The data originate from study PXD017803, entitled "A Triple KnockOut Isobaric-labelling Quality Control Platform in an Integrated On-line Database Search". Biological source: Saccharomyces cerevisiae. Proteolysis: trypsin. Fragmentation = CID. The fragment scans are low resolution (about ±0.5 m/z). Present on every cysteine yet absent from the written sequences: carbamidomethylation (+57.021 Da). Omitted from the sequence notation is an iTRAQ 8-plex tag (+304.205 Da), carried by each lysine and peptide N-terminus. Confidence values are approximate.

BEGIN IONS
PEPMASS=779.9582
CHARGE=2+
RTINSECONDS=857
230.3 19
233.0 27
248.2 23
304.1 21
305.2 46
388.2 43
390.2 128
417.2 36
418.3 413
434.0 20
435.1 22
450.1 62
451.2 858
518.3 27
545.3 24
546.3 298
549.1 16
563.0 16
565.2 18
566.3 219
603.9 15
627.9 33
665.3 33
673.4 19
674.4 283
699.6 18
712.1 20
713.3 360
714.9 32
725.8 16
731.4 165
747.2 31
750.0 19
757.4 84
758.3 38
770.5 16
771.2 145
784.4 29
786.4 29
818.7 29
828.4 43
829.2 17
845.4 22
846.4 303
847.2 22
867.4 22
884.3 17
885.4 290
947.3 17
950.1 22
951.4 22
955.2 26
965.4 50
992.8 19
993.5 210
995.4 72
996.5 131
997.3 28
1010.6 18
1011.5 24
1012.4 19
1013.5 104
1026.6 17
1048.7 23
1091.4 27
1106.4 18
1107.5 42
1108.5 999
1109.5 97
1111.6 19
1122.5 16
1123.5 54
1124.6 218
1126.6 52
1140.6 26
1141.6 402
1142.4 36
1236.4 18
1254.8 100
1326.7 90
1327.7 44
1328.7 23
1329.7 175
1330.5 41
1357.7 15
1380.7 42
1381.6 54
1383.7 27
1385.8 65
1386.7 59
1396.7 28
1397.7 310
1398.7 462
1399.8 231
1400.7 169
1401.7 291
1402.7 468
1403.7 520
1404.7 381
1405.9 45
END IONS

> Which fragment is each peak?
390.2: a1, 418.3: b1, 451.2: y1, 518.3: a2, 546.3: b2, 566.3: y2, 674.4: b3, 713.3: y3, 757.4: b4-H2O, 758.3: b4-H2O 13C, 771.2: prec-H2O++, 784.4: y4, 828.4: b5-H2O, 846.4: b5, 847.2: b5 13C, 867.4: y5-H2O, 885.4: y5, 993.5: b6, 995.4: y6-H2O, 996.5: y6-NH3, 997.3: y6-NH3 13C, 1013.5: y6, 1091.4: b7-NH3, 1108.5: b7, 1109.5: b7 13C, 1123.5: y7-H2O, 1124.6: y7-NH3, 1141.6: y7, 1142.4: y7 13C

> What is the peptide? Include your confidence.
LQQTAFDK
Conf.: very high, 99%

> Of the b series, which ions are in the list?
b1, b2, b3, b5, b6 and b7.

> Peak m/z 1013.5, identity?
m/z 1013.5 represents y6, namely the last 6 residues (QTAFDK), charge 1+.

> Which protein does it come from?
Translationally-controlled tumor protein homolog (TMA19, P35691), residues 73 to 80.

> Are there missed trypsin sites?
No missed sites.